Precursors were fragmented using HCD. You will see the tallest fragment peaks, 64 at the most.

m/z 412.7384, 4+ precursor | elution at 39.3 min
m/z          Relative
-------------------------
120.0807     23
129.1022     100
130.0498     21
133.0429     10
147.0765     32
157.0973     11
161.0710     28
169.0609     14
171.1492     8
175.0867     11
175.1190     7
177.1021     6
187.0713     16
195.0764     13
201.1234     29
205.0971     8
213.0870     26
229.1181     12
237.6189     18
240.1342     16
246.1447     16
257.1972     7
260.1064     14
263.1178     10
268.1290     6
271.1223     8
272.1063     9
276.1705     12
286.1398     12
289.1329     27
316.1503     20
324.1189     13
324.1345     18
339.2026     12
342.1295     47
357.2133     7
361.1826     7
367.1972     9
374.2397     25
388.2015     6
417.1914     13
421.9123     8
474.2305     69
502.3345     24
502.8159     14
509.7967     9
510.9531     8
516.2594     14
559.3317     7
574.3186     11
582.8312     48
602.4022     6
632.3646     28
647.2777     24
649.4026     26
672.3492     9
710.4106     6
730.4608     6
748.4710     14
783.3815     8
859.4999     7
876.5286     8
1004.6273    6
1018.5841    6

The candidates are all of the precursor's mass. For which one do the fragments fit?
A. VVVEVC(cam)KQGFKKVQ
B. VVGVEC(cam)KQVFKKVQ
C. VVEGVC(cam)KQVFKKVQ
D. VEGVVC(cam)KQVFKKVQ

It's D: VEGVVC(cam)KQVFKKVQ. A count of matched b and y ions gives 5 for A, 10 for B, 12 for C and 15 for D.

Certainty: confident, 99%
Marked peaks:
120.0807 → imm(F)
130.0498 → y1-NH3
133.0429 → imm(C(cam))
147.0765 → y1
201.1234 → a2
229.1181 → b2
246.1447 → y2
268.1290 → b3-H2O
286.1398 → b3
357.2133 → y3-NH3
367.1972 → b4-H2O
374.2397 → y3
388.2015 → internal-VC(cam)K
417.1914 → internal-C(cam)KQ
421.9123 → y10+++
502.3345 → y4
502.8159 → y8++
516.2594 → internal-VC(cam)KQ
574.3186 → y9-NH3++
582.8312 → y9++
632.3646 → y10++
649.4026 → y5
710.4106 → y12++
748.4710 → y6
859.4999 → y7-NH3
876.5286 → y7
1004.6273 → y8